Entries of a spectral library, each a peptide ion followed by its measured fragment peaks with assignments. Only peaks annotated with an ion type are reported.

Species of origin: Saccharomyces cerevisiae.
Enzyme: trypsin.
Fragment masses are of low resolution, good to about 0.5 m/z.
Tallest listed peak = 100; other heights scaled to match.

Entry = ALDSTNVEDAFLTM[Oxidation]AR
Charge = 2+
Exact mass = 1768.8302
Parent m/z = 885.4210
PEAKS
1) 300.19 : 33 "b3"
2) 387.23 : 26 "b4"
3) 470.26 : 25 "b5-H2O"
4) 494.28 : 63 "y4"
5) 495.28 : 24 "y4 isotope"
6) 584.30 : 23 "b6-H2O"
7) 585.29 : 24 "b6-NH3"
8) 602.32 : 43 "b6"
9) 607.36 : 78 "y5"
10) 608.37 : 30 "y5 isotope"
11) 684.36 : 27 "b7-NH3"
12) 692.32 : 12 "y12++"
13) 701.38 : 100 "b7"
14) 702.37 : 16 "b7 isotope"
15) 754.43 : 64 "y6"
16) 755.43 : 25 "y6 isotope"
17) 825.47 : 20 "y7"
18) 830.43 : 13 "b8"
19) 876.46 : 11 "precursor-H2O++"
20) 945.46 : 10 "b9"
21) 1069.54 : 86 "y9"
22) 1070.54 : 41 "y9 isotope"
23) 1282.66 : 24 "y11"
$$$$
Confidence: 99%

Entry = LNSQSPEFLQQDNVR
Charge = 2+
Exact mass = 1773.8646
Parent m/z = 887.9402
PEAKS
1) 315.21 : 10 "b3"
2) 425.26 : 21 "b4-H2O"
3) 443.27 : 39 "b4"
4) 485.28 : 12 "y4-H2O"
5) 502.30 : 11 "a5"
6) 503.29 : 27 "y4"
7) 512.28 : 29 "b5-H2O"
8) 530.30 : 100 "b5"
9) 531.30 : 15 "b5 isotope"
10) 623.35 : 41 "y10++"
11) 627.35 : 11 "b6"
12) 631.35 : 50 "y5"
13) 632.35 : 12 "y5 isotope"
14) 666.87 : 55 "y11++"
15) 728.39 : 11 "a7"
16) 730.91 : 10 "y12++"
17) 759.41 : 54 "y6"
18) 760.42 : 15 "y6 isotope"
19) 774.41 : 70 "y13++"
20) 831.43 : 11 "y14++"
21) 872.50 : 26 "y7"
22) 878.97 : 17 "precursor-H2O++"
23) 1019.55 : 14 "y8"
24) 1245.66 : 24 "y10"
$$$$
Confidence: 99%